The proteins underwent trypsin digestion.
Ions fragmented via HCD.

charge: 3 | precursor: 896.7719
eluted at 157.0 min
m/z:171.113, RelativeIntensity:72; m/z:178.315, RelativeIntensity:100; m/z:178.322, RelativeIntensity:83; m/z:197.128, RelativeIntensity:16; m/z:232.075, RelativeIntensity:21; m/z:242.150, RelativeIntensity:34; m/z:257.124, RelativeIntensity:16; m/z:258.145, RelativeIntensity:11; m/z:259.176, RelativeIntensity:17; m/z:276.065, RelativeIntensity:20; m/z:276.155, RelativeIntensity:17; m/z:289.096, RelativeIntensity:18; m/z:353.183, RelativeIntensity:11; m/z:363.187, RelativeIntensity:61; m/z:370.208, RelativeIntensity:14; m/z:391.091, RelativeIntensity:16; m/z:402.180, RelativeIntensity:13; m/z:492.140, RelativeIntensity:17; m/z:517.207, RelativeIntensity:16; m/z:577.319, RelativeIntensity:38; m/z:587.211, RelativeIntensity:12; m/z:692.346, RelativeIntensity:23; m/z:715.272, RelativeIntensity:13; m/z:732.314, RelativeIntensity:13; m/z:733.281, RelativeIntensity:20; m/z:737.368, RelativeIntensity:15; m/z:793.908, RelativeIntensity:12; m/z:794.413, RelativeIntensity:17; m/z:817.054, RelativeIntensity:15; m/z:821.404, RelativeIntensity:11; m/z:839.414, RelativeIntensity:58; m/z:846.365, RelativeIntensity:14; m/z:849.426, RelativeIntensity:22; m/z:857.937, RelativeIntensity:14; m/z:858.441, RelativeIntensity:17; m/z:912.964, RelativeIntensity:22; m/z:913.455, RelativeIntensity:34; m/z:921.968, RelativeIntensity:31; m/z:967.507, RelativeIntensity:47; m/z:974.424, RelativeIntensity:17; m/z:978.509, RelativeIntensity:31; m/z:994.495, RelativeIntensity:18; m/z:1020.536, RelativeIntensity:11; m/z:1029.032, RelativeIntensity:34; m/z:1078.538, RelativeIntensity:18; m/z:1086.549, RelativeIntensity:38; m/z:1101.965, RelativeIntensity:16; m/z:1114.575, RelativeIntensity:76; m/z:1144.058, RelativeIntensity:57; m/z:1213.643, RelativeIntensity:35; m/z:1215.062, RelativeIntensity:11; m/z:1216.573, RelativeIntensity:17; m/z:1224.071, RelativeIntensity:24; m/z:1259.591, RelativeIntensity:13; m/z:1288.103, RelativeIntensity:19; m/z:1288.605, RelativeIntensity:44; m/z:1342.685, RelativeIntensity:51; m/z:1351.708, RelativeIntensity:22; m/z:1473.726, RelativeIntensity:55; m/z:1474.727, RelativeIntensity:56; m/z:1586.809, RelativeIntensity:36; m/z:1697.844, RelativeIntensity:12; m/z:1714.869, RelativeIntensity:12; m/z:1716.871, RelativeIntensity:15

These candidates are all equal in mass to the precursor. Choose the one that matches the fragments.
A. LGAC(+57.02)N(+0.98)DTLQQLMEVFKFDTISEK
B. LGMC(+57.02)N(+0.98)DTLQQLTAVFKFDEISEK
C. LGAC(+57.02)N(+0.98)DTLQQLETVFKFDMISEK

It is A, LGAC(+57.02)N(+0.98)DTLQQLMEVFKFDTISEK.

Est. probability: 99%
Fragment matches:
y2 276.155
y3 363.187
y5 577.319
y6 692.346
y7 839.414
y8 967.507
y9 1114.575
y10 1213.643
y11 1342.685
y12 1473.726
y12++ 737.368
y13 1586.809
y13++ 793.908
y14 1714.869
y14++ 857.937
y15++ 921.968
y16++ 978.509
y17++ 1029.032
y18++ 1086.549
y19++ 1144.058
y20++ 1224.071
y21++ 1259.591
y22++ 1288.103
b2 171.113
b3 242.150
b4 402.180
b5 517.207
b7 733.281
b8 846.365
b9 974.424
y2-H2O 258.145
y7-H2O 821.404
y14-NH3 1697.844
y14-NH3++ 849.426
y15-H2O++ 912.964
y15-NH3++ 913.455
y20-H2O++ 1215.062
b7-H2O 715.272
AC(+57.02) internal 232.075
QQ internal 257.124
C(+57.02)N(+0.98) internal 276.065
GAC(+57.02) internal 289.096
LQQ internal 370.208
C(+57.02)N(+0.98)D internal 391.091
C(+57.02)N(+0.98)DT internal 492.140
y13++ isotope 794.413
y14++ isotope 858.441
y22++ isotope 1288.605
y12 isotope 1474.727